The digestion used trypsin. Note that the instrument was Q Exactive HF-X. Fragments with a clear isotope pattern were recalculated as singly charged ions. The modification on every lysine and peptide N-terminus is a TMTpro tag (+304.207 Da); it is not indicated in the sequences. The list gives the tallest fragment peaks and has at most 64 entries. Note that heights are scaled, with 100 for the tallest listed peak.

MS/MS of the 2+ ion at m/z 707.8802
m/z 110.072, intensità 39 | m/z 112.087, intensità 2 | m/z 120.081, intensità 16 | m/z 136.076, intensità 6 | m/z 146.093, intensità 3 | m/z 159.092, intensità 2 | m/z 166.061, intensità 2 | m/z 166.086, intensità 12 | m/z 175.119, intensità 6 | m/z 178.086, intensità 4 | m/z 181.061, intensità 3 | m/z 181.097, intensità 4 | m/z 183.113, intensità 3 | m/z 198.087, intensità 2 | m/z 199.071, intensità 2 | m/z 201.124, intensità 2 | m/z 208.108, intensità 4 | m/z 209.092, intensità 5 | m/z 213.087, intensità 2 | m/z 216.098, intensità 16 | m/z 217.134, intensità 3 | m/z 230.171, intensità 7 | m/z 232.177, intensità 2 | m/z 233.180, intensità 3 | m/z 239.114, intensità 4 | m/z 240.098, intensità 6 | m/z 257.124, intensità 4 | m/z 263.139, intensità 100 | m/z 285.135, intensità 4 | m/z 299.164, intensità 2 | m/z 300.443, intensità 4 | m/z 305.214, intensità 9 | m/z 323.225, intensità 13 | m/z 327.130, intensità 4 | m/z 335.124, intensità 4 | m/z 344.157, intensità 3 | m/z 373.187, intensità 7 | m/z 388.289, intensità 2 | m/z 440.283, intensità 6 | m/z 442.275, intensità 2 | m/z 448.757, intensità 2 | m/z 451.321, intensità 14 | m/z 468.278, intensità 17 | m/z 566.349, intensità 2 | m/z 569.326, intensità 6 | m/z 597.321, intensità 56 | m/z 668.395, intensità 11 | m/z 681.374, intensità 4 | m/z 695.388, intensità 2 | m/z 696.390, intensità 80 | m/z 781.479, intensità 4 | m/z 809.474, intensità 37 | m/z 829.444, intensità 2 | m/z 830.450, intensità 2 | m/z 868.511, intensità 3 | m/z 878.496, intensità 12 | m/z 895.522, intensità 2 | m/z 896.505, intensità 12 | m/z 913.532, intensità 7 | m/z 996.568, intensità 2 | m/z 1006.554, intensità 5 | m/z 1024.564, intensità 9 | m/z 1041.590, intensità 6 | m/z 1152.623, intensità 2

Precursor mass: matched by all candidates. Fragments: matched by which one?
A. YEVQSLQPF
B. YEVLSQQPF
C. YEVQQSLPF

Select B (YEVLSQQPF). The counts of b and y ions that match are 7 for A, 9 for B and 6 for C.

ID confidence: high
Interpreted peaks: 120.08 F immonium; 136.08 Y immonium; 166.09 y1; 183.11 int. LS-H2O; 198.09 int. SQ-H2O; 201.12 int. LS; 216.10 int. SQ; 257.12 int. QQ; 263.14 y2; 305.21 intact tag; 344.16 int. SQQ; 373.19 y3-H2O; 440.28 a1; 468.28 b1; 569.33 a2; 597.32 b2; 668.40 a3; 696.39 b3; 781.48 a4; 809.47 b4; 868.51 a5; 878.50 b5-H2O; 896.51 b5; 996.57 a6; 1006.55 b6-H2O; 1024.56 b6; 1152.62 b7